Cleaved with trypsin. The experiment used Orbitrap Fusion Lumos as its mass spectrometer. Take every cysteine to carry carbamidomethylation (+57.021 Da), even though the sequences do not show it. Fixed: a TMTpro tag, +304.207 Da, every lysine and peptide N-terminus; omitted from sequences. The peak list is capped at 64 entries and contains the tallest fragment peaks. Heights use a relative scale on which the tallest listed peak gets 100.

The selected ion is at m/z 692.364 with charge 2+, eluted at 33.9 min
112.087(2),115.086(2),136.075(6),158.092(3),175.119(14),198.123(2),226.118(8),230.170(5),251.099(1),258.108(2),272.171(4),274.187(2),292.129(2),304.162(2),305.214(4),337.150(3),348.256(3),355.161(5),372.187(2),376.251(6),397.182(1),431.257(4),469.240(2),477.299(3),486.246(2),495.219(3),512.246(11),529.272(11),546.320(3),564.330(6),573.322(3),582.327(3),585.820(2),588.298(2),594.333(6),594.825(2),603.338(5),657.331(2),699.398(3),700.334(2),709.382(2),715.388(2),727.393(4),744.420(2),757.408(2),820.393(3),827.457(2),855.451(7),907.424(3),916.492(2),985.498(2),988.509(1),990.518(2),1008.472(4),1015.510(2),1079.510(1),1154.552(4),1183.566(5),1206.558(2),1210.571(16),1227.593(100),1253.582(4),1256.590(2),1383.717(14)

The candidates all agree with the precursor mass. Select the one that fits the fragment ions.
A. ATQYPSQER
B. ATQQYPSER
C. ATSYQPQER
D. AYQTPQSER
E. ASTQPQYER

Which one? C, ATSYQPQER. Totals of matched b and y ions: 6 for A, 6 for B, 12 for C, 4 for D and 6 for E.

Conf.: high
Fragment matches: 112.087 is R-NH3 immonium, 136.075 is Y immonium, 158.092 is y1-NH3, 175.119 is y1, 304.162 is y2, 305.214 is cleaved tag, 337.150 is internal PQE-H2O, 348.256 is a1, 355.161 is internal PQE, 376.251 is b1, 477.299 is b2, 512.246 is y4-NH3, 529.272 is y4, 546.320 is b3-H2O, 564.330 is b3, 657.331 is y5, 699.398 is a4, 709.382 is b4-H2O, 727.393 is b4, 820.393 is y6, 827.457 is a5, 855.451 is b5, 907.424 is y7, 1008.472 is y8, 1383.717 is precursor